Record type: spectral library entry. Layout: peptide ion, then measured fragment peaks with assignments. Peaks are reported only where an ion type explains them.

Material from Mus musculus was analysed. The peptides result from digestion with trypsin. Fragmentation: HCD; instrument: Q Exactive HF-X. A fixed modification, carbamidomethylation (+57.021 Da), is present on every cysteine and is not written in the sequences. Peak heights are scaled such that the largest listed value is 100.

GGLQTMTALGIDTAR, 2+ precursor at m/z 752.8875
'101.071' '24' "immonium Q"
'175.119' '33' "y1"
'200.139' '10' "a3"
'228.135' '33' "b3"
'242.150' '23' "int(ALG)"
'347.204' '26' "y3"
'356.192' '10' "b4"
'439.228' '12' "b5-H2O"
'457.244' '34' "b5"
'462.231' '23' "y4"
'570.270' '11' "b6-H2O"
'575.317' '13' "y5"
'630.326' '17' "y12-H2O^2"
'632.337' '89' "y6"
'742.362' '10' "b8-H2O"
'743.890' '15' "parent-H2O^2"
'745.421' '59' "y7"
'917.505' '100' "y9"
'1048.545' '54' "y10"
'1149.594' '74' "y11"
Confidence: high

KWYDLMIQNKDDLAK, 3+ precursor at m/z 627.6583
'101.071' '4' "immonium Q"
'101.108' '6' "a1"
'104.053' '7' "immonium M"
'129.102' '100' "y1-H2O"
'130.087' '15' "y1-NH3"
'136.076' '12' "immonium Y"
'147.113' '25' "y1"
'159.092' '9' "immonium W"
'218.151' '6' "y2"
'298.153' '5' "b2-NH3"
'331.235' '5' "y3"
'392.183' '4' "int(YDL)"
'561.290' '4' "y5"
'621.984' '6' "parent-NH3^3"
'644.850' '4' "y11^2"
'702.363' '4' "y12^2"
'706.357' '6' "b5"
'783.896' '9' "y13^2"
'803.426' '7' "y7"
'837.398' '8' "b6"
'876.938' '7' "y14^2"
'914.457' '6' "y8-NH3"
'931.484' '6' "y8"
'1044.571' '5' "y9"
Confidence: very high

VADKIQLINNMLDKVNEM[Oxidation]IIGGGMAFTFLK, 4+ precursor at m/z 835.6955
'101.072' '4' "immonium Q"
'104.053' '8' "immonium M"
'120.081' '10' "immonium F"
'129.102' '18' "y1-H2O"
'143.119' '4' "a2"
'147.113' '6' "y1"
'171.113' '6' "b2"
'199.181' '10' "int(LI-CO)"
'227.175' '5' "int(LI)"
'229.095' '4' "int(NN)"
'260.199' '5' "y2"
'391.129' '5' "int(NEM[Oxidation])"
'407.266' '5' "y3"
'508.313' '8' "y4"
'527.320' '10' "b5"
'555.320' '15' "b10^2"
'571.306' '6' "y11^2"
'620.840' '11' "b11^2"
'655.382' '17' "b6"
'726.417' '12' "y6"
'768.465' '14' "b7"
'848.481' '5' "b15^2"
'857.455' '6' "y7"
'881.548' '15' "b8"
'905.496' '7' "b16^2"
'914.488' '11' "y8"
'970.015' '14' "b17^2"
'970.524' '18' "b17^2 iso1"
'971.501' '22' "y9"
'1028.523' '100' "y10"
'1035.023' '6' "b18-NH3^2"
'1043.538' '29' "b18^2"
'1050.555' '8' "y19^2"
'1091.559' '5' "b19-NH3^2"
'1100.095' '11' "b19^2"
'1109.627' '5' "b10"
'1141.605' '28' "y11"
Confidence: very high

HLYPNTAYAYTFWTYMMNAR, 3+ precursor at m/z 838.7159
'110.071' '9' "immonium H"
'120.081' '48' "immonium F"
'136.076' '100' "immonium Y"
'159.092' '40' "immonium W"
'175.119' '12' "y1"
'207.112' '5' "int(AY-CO)"
'212.105' '5' "int(PN)"
'223.155' '7' "a2"
'235.108' '6' "int(AY)"
'237.123' '5' "int(YT-CO)"
'246.156' '7' "y2"
'247.107' '9' "int(YT-H2O)"
'251.150' '14' "b2"
'265.117' '8' "int(YT)"
'354.678' '8' "b6-H2O^2"
'360.198' '16' "y3"
'363.682' '7' "b6^2"
'390.195' '12' "b7-H2O^2"
'396.204' '13' "b3-H2O"
'399.202' '18' "b7^2"
'414.217' '12' "b3"
'480.734' '26' "b8^2"
'491.239' '25' "y4"
'516.251' '16' "b9^2"
'622.281' '32' "y5"
'639.298' '12' "b11-H2O^2"
'648.307' '12' "b11^2"
'708.342' '6' "b6-H2O"
'726.360' '9' "b6"
'779.381' '6' "b7-H2O"
'785.344' '53' "y6"
'797.394' '46' "b7"
'886.391' '75' "y7"
'960.456' '26' "b8"
'1031.496' '42' "b9"
'1072.472' '62' "y8"
'1194.559' '10' "b10"
'1219.544' '28' "y9"
'1277.591' '18' "b11-H2O"
'1295.609' '7' "b11"
'1320.579' '16' "y10"
'1442.689' '10' "b12"
'1483.634' '7' "y11"
Confidence: very high

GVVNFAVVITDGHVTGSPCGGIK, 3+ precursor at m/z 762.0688
'110.072' '19' "immonium H"
'120.081' '68' "immonium F"
'129.102' '100' "a2"
'147.113' '30' "y1"
'157.097' '45' "b2"
'171.113' '13' "int(AV)"
'214.119' '43' "int(VN)"
'256.166' '20' "b3"
'262.119' '17' "int(NF)"
'270.181' '16' "int(AVV)"
'333.155' '22' "int(NFA)"
'432.227' '21' "int(VNFA)"
'500.251' '14' "b5-NH3"
'631.321' '21' "y6"
'693.328' '24' "y14^2"
'749.871' '41' "y15^2"
'775.381' '21' "y8"
'799.405' '65' "y16^2"
'848.937' '55' "y17^2"
'876.426' '38' "y9"
'884.458' '65' "y18^2"
'957.994' '29' "y19^2"
'958.501' '40' "y19^2 iso1"
'975.492' '41' "y10"
'1015.014' '31' "y20^2"
'1055.549' '83' "y21-H2O^2"
'1169.585' '21' "y12"
'1385.656' '18' "y14"
Confidence: high